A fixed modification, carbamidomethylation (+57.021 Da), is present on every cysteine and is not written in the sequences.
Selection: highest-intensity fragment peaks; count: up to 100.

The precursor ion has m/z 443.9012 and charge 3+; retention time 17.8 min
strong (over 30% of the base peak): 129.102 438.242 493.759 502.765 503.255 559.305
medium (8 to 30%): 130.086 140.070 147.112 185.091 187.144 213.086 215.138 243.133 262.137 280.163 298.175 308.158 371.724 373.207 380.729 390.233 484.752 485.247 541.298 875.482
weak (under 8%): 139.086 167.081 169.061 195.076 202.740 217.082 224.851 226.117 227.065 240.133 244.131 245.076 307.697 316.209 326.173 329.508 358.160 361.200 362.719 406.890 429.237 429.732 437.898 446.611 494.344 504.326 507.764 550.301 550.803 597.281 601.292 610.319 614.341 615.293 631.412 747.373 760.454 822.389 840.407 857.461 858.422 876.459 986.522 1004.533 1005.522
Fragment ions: 147.112 -> y1 +K, 262.137 -> y2 +D, 390.233 -> y3 +K, 631.412 -> y5 +KL, 316.209 -> y5(2+), 760.454 -> y6 +E, 380.729 -> y6(2+), 875.482 -> y7 +D, 438.242 -> y7(2+), 1004.533 -> y8 +E, 502.765 -> y8(2+), 559.305 -> y9(2+) +I, 406.890 -> y10(3+) +T, 213.086 -> b2 +[Gln->pyro-Glu]-QT, 326.173 -> b3 +I, 129.102 -> y1-18, 130.086 -> y1-17, 244.131 -> y2-18, 373.207 -> y3-17, 307.697 -> y5-17(2+), 371.724 -> y6-18(2+), 857.461 -> y7-18, 429.237 -> y7-18(2+), 429.732 -> y7-17(2+), 986.522 -> y8-18, 493.759 -> y8-18(2+), 550.301 -> y9-18(2+), 195.076 -> b2-18, 308.158 -> b3-18, 185.091 -> a2, 298.175 -> a3, 437.898 -> p-18(3+), 187.144 -> int TI-28, 215.138 -> int TI, 217.082 -> int ED-28, 227.065 -> int ED-18, 243.133 -> int IE, 245.076 -> int ED, 358.160 -> int IED, 550.803 -> y9-18(2+) iso1
Proposed peptides:
- [Gln->pyro-Glu]-QTIEDEKLKDK	very strong, 99%
PTMs: cyclisation to pyroglutamate on the N-terminus; Calculated mass: 1328.6824 Da; Backbone bonds with an ion: 9 of 10; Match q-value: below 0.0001; Protein match: Heat shock protein hsp-1 (hsp-1, P09446); Protein positions: 552-562; Neutral mass: 1328.682 Da; Residues whose order the peaks leave open: K7-L8

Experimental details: The specimen is from Caenorhabditis elegans. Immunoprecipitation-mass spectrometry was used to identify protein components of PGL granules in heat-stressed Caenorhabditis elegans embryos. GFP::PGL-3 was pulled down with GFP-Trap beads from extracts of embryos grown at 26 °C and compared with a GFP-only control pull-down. Experimental condition: material: embryos; treatment: heat stress (26 °C); extract: GFP-Trap immunoprecipitation. Enzyme used for proteolysis: trypsin. Run on Orbitrap Exploris 480, fragmented with HCD.